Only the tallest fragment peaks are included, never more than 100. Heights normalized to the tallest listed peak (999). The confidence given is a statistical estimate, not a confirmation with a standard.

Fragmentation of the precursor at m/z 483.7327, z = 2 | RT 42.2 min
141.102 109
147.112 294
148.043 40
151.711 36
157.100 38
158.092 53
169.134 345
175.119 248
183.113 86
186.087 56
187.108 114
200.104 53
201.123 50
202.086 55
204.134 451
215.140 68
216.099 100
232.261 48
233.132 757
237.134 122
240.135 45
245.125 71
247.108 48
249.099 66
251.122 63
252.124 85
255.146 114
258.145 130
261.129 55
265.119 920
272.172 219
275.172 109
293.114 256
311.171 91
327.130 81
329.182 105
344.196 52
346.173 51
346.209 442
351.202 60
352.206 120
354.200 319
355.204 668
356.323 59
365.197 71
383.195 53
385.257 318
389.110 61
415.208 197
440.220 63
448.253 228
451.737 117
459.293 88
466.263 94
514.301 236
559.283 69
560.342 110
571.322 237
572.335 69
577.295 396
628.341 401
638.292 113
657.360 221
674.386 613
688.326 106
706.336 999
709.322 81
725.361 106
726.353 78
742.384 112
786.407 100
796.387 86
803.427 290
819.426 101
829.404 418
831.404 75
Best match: M(+15.99)IEESVSR
Estimated confidence: confident, 99%
Chemical formula: C38H67N11O16S | Mass error: +2.1 ppm | Species: Bdellovibrio bacteriovorus
Explained peaks: y1-NH3 at 158.092; y1 at 175.119; a2 at 233.132; y2-NH3 at 245.125; b2 at 261.129; y3-NH3 at 344.196; y4 at 448.253; precursor-CH4SO²⁺ at 451.737; y5-H2O at 559.283; y5 at 577.295; y6-H2O at 688.326; y6 at 706.336; y7 at 819.426
Probably co-isolated: YENTLAQK, charge 2, m/z 483.75; its peaks: y1 at 147.112; y2 at 275.172; b2 at 293.114; y3 at 346.209; y4 at 459.293; y5 at 560.342; y6 at 674.386; y7 at 803.427

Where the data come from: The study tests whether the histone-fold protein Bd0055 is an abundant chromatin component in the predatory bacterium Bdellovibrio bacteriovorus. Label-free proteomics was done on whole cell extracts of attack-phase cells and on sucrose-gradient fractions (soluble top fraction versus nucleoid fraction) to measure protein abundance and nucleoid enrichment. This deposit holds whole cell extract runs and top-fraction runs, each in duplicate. Experimental condition: organism: Bdellovibrio bacteriovorus; material: cells; extract: whole cell extract; method: Q Exactive, HCD, 120 min gradient. The peptides come from proteins digested with trypsin. Acquired with HCD fragmentation.